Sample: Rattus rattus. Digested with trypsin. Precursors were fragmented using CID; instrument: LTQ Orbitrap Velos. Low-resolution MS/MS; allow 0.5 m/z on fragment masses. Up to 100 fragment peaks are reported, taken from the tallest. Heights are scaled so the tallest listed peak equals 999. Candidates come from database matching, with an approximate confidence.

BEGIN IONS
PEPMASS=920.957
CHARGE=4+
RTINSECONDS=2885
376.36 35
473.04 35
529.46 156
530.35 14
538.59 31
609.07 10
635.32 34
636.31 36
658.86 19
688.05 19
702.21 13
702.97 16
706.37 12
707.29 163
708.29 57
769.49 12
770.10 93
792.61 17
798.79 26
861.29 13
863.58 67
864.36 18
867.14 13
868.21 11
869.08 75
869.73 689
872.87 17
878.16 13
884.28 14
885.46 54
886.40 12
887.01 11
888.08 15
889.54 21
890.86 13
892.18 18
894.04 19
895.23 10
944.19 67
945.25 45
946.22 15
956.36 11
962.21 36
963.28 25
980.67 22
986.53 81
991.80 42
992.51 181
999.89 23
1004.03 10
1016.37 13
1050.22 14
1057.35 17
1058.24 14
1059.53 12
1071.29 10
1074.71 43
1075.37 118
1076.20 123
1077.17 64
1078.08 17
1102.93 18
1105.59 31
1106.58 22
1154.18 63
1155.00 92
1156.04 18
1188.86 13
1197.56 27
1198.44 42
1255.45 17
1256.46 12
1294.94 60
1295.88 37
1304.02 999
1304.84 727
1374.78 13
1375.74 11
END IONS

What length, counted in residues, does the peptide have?
Peptide length = 32 residues.

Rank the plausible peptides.
[+304.2054]-APYAPGTLPDSPPDSGSEAYSPQQVNDPHLLR
Match probability: 99%

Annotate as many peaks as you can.
- b1, 376.36
- b8-H2O++, 529.46
- y5, 635.32
- b3, 636.31
- b4, 707.29
- b4 isotope, 708.29
- y21+++, 770.10
- y22+++, 798.79
- y24+++, 869.73
- y28-NH3+++ or y28-H2O+++, 986.53
- y28+++, 992.51
- b8, 1075.37
- y20++, 1105.59
- y21++, 1154.18
- y22++, 1197.56
- y24++, 1304.02